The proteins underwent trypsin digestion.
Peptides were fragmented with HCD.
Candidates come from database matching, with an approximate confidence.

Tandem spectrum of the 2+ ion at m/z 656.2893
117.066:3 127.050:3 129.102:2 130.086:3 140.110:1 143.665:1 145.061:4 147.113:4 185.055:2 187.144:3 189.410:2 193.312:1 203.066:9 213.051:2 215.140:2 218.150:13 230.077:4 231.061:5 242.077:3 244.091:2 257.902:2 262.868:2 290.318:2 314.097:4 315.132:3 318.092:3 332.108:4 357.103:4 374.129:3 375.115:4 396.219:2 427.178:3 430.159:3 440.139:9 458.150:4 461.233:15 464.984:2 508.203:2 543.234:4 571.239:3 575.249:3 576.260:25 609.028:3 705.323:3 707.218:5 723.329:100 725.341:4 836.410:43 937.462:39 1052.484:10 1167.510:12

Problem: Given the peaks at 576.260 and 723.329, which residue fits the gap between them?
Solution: Peak-to-peak difference 147.069; matches phenylalanine (F), residue mass 147.068.

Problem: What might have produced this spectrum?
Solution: GSN[Deamidated]DTIFDNEAK
Probability correct: 99%

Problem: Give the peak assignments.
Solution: 117.066: a2+; 127.050: b2-H2O+; 129.102: y1-H2O+; 130.086: y1-NH3+; 145.061: b2+; 147.113: y1+; 185.055: int(SN[Deamidated]-H2O); 187.144: int(TI-CO); 203.066: int(SN[Deamidated]); 215.140: int(TI); 218.150: y2+; 230.077: int(DN); 231.061: int(N[Deamidated]D); 242.077: b3-H2O+; 244.091: int(NE); 314.097: int(N[Deamidated]DT-H2O); 315.132: int(NEA); 318.092: int(SN[Deamidated]D); 332.108: int(N[Deamidated]DT); 357.103: b4-H2O+; 375.115: b4+; 430.159: int(DNEA); 458.150: b5-H2O+; 461.233: y4+; 571.239: b6-H2O+; 575.249: y10-H2O++; 576.260: y5+; 705.323: y6-H2O+; 723.329: y6+; 836.410: y7+; 937.462: y8+; 1052.484: y9+; 1167.510: y10+

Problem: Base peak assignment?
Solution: What appears at m/z 723.329 is y6+, namely the last 6 residues (FDNEAK), charge 1+.

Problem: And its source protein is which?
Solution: Cytoplasmic phosphatidylinositol transfer protein 1 (PITPNC1, Q9UKF7), residues 118 to 129.